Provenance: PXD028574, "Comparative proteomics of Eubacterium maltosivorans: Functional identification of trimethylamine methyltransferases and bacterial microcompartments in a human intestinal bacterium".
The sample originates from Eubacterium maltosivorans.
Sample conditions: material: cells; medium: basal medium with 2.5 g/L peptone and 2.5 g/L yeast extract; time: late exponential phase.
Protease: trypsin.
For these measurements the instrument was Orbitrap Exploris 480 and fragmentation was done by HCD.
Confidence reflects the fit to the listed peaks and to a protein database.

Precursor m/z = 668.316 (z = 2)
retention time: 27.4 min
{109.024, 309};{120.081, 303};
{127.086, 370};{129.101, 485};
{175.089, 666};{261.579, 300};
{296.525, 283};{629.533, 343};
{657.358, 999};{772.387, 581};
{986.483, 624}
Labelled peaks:
| m/z | ion |
|---|---|
| 120.081 | immonium F |
| 129.101 | y1-18 |
| 175.089 | a2 |
| 657.358 | y6 |
| 772.387 | y7 |
| 986.483 | y9 |
Potential peptides:
1. AMFDVDPDQIGK - 0.90
Modifications: none; Calculated monoisotopic mass: 1334.6177 Da; Share of listed intensity explained: 70%; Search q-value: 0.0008; Species: Eubacterium maltosivorans; Measured neutral mass: 1334.617 Da; Order not shown by the fragments: A1-F3, D4-V5, P7-K12